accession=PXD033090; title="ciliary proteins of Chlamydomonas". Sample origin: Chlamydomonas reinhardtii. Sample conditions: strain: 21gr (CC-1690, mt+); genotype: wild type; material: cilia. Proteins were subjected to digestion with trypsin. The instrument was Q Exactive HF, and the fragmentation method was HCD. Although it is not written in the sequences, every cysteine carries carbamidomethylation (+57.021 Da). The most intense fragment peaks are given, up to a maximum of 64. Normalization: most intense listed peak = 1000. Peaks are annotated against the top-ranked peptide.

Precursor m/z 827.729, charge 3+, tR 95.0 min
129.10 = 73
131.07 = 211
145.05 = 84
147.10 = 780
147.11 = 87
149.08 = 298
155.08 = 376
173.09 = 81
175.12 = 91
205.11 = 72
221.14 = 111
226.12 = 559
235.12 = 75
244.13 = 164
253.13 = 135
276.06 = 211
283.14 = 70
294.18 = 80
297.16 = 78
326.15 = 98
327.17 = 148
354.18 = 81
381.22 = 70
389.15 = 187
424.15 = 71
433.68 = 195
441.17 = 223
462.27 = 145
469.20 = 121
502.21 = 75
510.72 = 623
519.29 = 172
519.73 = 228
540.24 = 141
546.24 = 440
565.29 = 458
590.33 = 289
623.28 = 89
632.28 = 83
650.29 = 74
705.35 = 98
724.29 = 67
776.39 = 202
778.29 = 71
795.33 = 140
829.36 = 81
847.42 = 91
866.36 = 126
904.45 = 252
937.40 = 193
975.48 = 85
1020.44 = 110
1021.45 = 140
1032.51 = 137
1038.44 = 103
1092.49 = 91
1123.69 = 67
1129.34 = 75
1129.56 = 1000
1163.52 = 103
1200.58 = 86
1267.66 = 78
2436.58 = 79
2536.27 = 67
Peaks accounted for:
y1 +K	147.11
y2 +F	294.18
y4 +PA	462.27
y5 +G	519.29
y6 +A	590.33
y7 +D	705.35
y8 +A	776.39
y9 +A	847.42
y10 +G	904.45
y11 +A	975.48
y12 +G	1032.51
y13 +P	1129.56
y13²⁺	565.29
b4	441.17
b7 +PDA	724.29
b8 +A	795.33
b9 +A	866.36
b10 +A	937.40
b11 +T	1038.44
y1-H2O	129.10
b4-NH3	424.15
b8-NH3	778.29
b11-H2O	1020.44
internal APG	226.12
internal AAT	244.13
internal PGAG	283.14
internal APGA	297.16
internal PNN	326.15
internal TAPG	327.17
internal PGAGA	354.18
b11-H2O 13C	1021.45
Matches:
* DPNNPDAAAATAATAPGAGAADAGPAFK: almost certain, 99%
Modified residues: none
Formula: C105H161N31O39
Calculated mass: 2480.1568 Da
Bonds covered: 18 of 27
From protein: Cilia-and flagella-associated protein 96 (CHLRE_03g146127v5, A8J2Y0)
Protein positions: 254-281
Observed mass: 2480.165 Da
Order not shown by the fragments: D1-N4, P5-A7, A12-A15, P25-A26